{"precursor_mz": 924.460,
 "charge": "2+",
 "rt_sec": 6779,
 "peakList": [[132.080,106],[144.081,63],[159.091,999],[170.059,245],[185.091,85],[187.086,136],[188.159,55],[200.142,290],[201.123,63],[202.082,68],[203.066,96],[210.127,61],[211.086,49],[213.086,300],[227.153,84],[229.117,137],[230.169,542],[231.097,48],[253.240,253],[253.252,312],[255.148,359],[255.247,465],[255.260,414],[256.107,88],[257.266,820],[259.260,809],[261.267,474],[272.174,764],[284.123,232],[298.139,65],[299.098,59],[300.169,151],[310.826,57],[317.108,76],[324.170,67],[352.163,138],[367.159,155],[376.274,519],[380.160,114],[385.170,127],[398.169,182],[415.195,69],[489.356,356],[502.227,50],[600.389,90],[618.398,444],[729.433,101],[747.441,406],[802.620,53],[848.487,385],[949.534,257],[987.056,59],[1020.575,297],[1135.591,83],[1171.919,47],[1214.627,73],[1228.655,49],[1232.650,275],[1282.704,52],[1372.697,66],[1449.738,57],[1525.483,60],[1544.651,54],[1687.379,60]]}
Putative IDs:
1. WLDSNPDATTEELK[TMT6plex] | near certain, 99%
Elemental formula: C78[13C]4H127N18[15N]O29
Cleavages seen: 12 of 13
Protein: Endoplasmic reticulum chaperone BIP (MGAL_10B043700, A0A8B6DZ82)
Species: Mytilus galloprovincialis
Fragment annotation:
* 159.091 = Imm-W
* 230.169 = tag ion
* 272.174 = a2
* 284.123 = PDA internal
* 299.098 = DSN-H2O internal
* 300.169 = b2
* 317.108 = DSN internal
* 376.274 = y1
* 385.170 = PDAT internal
* 415.195 = b3
* 489.356 = y2
* 502.227 = b4
* 600.389 = y3-H2O
* 618.398 = y3
* 729.433 = y4-H2O
* 747.441 = y4
* 848.487 = y5
* 949.534 = y6
* 1020.575 = y7
* 1135.591 = y8
* 1232.650 = y9

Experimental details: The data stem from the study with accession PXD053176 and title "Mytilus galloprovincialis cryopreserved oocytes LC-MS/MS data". Species of origin: Mytilus galloprovincialis. Sample details: material: oocytes; multiplexed conditions: seawater control, DMSO 1.5 M, ethylene glycol 1.5 M, each cryoprotectant with flash freezing or monitored slow freezing; fraction: 1. Digestion enzyme: trypsin. Measurements were performed with LTQ Orbitrap Elite as the instrument.